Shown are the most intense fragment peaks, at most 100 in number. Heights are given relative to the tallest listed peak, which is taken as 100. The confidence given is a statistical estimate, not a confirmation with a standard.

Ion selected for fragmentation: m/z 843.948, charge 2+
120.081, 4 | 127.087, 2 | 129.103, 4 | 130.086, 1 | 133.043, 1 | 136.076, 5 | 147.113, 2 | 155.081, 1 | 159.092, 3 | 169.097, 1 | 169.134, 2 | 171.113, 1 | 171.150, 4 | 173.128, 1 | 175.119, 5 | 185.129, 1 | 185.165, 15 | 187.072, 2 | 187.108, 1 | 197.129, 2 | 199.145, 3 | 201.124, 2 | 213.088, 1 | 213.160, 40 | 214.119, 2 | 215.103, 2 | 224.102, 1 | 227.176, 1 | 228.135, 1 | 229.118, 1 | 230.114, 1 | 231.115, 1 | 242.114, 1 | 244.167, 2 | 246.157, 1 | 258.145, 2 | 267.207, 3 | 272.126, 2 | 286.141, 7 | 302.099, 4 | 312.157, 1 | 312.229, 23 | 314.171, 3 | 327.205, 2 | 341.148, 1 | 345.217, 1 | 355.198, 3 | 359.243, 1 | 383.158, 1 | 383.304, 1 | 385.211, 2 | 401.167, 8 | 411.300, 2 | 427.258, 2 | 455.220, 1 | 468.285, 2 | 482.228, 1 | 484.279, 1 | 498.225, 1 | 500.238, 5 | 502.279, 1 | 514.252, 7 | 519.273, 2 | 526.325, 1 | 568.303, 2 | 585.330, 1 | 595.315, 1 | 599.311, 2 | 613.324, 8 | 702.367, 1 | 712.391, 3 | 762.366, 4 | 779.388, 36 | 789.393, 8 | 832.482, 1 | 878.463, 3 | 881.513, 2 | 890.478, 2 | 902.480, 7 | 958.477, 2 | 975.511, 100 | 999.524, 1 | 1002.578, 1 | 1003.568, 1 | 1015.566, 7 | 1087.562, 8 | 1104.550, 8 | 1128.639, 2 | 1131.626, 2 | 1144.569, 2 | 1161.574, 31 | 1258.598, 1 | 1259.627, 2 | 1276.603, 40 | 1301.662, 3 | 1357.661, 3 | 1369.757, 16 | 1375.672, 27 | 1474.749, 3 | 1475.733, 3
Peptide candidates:
1. VLVVDGEPVPYC[Carbamidomethyl]LAR 0.99
Monoisotopic mass: 1685.8811 Da; Bond coverage: 12 of 14; From protein: Glutathione synthetase (gshB, A0A4Q2EBB3); Position in protein: 211-225; Residues whose order the peaks leave open: V1-L2, P10-Y11
Explained peaks:
175.12 → y(1)
246.16 → y(2)
359.24 → y(3)
519.27 → y(4)
779.39 → y(6)
878.46 → y(7)
975.51 → y(8)
1104.55 → y(9)
1161.57 → y(10)
1276.60 → y(11)
1375.67 → y(12)
1474.75 → y(13)
213.16 → b(2)
312.23 → b(3)
411.30 → b(4)
526.33 → b(5)
712.39 → b(7)
762.37 → y(6)-17
958.48 → y(8)-17
1258.60 → y(11)-18
1357.66 → y(12)-18
185.17 → a(2)
383.30 → a(4)
169.13 → int PV-28
171.15 → int VV-28
185.13 → int LA
187.07 → int GE
187.11 → int VD-28
197.13 → int PV
199.15 → int VV
215.10 → int VD
272.13 → int VDG
302.10 → int DGE
314.17 → int VVD
401.17 → int VDGE
427.26 → int LVVD
133.04 → immonium C(cam)
136.08 → immonium Y

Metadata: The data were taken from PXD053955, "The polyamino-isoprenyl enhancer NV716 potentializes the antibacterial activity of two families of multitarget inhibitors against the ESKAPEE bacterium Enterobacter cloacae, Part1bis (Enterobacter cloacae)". Organism: Enterobacter cloacae. Experimental condition: strain: ATCC 23355; material: cell lysate; extract: streptavidin enrichment of click-labelled proteins. For digestion, trypsin was used. Measured on Q Exactive Plus. Note that fragments of known charge are reported as if singly charged.